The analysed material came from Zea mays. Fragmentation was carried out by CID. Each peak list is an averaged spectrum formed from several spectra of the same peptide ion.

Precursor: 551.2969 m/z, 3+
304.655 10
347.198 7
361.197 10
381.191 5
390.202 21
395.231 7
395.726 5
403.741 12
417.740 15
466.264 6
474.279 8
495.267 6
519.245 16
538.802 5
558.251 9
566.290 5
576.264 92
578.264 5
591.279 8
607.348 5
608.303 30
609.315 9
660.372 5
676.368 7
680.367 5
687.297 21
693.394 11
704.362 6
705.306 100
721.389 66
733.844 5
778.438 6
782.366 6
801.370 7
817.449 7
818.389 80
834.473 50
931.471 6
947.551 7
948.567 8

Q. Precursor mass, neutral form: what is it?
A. 1650.869 Da; that is (m/z − 1.00728) times 3.

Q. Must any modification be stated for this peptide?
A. No, nothing to report.

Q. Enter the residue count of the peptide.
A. Residue count: 15.

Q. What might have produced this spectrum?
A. KDHLNILLEGEGTGR
How sure: near certain, 99%
Other contenders: none

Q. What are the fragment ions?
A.
  390.20 y4
  519.25 y5
  576.26 y6
  705.31 y7
  818.39 y8
  931.47 y9
  608.30 b5
  304.66 b5^2
  721.39 b6
  361.20 b6^2
  834.47 b7
  417.74 b7^2
  947.55 b8
  474.28 b8^2
  538.80 b9^2
  558.25 y6-H2O
  687.30 y7-H2O
  801.37 y8-NH3
  591.28 b5-NH3
  704.36 b6-NH3
  817.45 b7-NH3
  693.39 a6
  609.32 b5 isotope